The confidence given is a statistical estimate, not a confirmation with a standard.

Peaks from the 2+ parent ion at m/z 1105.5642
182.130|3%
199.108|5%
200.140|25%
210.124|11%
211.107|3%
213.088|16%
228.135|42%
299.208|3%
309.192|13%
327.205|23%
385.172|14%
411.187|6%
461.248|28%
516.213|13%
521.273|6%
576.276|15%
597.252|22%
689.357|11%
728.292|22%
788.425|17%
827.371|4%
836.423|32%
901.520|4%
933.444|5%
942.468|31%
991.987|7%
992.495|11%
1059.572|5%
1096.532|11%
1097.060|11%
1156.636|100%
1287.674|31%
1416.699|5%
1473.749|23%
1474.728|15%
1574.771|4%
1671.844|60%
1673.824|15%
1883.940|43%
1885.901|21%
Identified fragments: 461.25 = y4, 576.28 = y5, 689.36 = y6, 788.43 = y7, 901.52 = y8, 1059.57 = y10, 1156.64 = y11, 1287.67 = y12, 1416.70 = y13, 1473.75 = y14, 1574.77 = y15, 1671.84 = y16, 836.42 = y16++, 1883.94 = y18, 942.47 = y18++, 991.99 = y19++, 228.14 = b2, 327.21 = b3, 933.44 = y18-H2O++, 210.12 = b2-H2O, 211.11 = b2-NH3, 309.19 = b3-H2O, 521.27 = b5-H2O, 200.14 = a2, 299.21 = a3, 1097.06 = precursor-NH3++, 199.11 = int PT, 213.09 = int PD, 385.17 = int PTGE, 411.19 = int PDPT, 516.21 = int PTGEM, 597.25 = int PDPTGE, 992.50 = y19++ isotope
Likeliest peptide: QVVPDPTGEMPGTIVIDTANR
Match confidence: high
Other possibilities: none in contention
Mods: none; Elemental formula: C94H156N26O33S; Theoretical neutral mass: 2209.1049 Da; Intensity explained: 88%; Bond coverage: 14 of 20; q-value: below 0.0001; Protein match: L,D-TPase catalytic domain-containing protein (BruAb1_0586, Q57EH0); Residues: 88-108; Taxon: Brucella abortus; Measured neutral mass: 2209.114 Da; Order not shown by the fragments: Q1-V2, P4-D5, G12-T13, T18-R21

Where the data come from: Derived from Brucella abortus. The sample: strain: 104-M; material: cells. Proteolysis: trypsin. Spectrometer: Q Exactive.